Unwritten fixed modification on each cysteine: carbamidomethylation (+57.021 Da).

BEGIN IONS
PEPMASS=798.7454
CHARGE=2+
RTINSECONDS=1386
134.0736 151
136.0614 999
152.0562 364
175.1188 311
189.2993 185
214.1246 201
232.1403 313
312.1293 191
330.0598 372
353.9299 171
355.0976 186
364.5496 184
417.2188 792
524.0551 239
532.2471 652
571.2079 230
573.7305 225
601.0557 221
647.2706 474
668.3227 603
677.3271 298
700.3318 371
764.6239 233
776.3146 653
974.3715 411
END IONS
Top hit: AGNS[+79.9663]DS[+79.9663]EEDDANGR (0.99)
Elemental formula: C52H83N19O35P2; Theoretical neutral mass: 1595.4774 Da; Intensity explained: 42%; Bonds covered: 6 of 13; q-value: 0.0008; Precursor neutral mass: 1595.476 Da; Order taken from the database: A1-E7, A11-N12
Ion assignments: 175.1188 is y1, 232.1403 is y2, 312.1293 is b4-H3PO4, 417.2188 is y4, 532.2471 is y5, 647.2706 is y6, 776.3146 is y7, 974.3715 is y9-H3PO4

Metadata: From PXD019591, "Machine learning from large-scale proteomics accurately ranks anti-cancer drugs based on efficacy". Sample organism: Homo sapiens. Urea lysis, trypsin digestion, Oasis HLB desalting, TiO2 phosphopeptide enrichment; LC-MS/MS on Dionex UltiMate 3000 with Q Exactive Plus, 60 min gradient, data-dependent HCD acquisition. The sample: material: cancer cell line. The protease used was trypsin. The instrument used was Q Exactive Plus.